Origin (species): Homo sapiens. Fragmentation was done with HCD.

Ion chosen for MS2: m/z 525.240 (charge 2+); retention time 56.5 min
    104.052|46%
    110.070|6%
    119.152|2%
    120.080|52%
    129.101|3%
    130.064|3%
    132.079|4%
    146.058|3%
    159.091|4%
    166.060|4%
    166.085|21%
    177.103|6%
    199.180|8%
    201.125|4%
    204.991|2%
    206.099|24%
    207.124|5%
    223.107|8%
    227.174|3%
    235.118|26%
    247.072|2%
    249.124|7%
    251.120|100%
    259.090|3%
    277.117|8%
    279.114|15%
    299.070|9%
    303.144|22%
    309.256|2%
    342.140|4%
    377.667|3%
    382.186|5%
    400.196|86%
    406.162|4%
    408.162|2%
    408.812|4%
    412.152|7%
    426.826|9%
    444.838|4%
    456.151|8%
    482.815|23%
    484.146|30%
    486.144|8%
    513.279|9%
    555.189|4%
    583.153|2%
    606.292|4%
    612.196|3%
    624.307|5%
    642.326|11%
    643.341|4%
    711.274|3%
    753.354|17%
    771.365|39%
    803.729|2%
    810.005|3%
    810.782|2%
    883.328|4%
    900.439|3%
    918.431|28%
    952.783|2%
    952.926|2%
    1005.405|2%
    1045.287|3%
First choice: MFEELPHF
Certainty: 99%
Not ruled out: none in contention
Calculated mass: 1048.4688 Da; Share of listed intensity explained: 68%; Protein match: Chordin-like protein 1 (CHRDL1, Q9BU40); Position in protein: 398-405; Taxon: Homo sapiens
Fragment ions: 166.09 y1 | 303.14 y2 | 400.20 y3 | 513.28 y4 | 642.33 y5 | 771.37 y6 | 918.43 y7 | 279.11 b2 | 382.19 y3-H2O | 624.31 y5-H2O | 753.35 y6-H2O | 251.12 a2 | 207.12 int(PH-CO) | 235.12 int(PH) | 249.12 int(FE-CO) | 259.09 int(EE) | 277.12 int(FE) | 406.16 int(FEE) | 104.05 Imm-M | 110.07 Imm-H | 120.08 Imm-F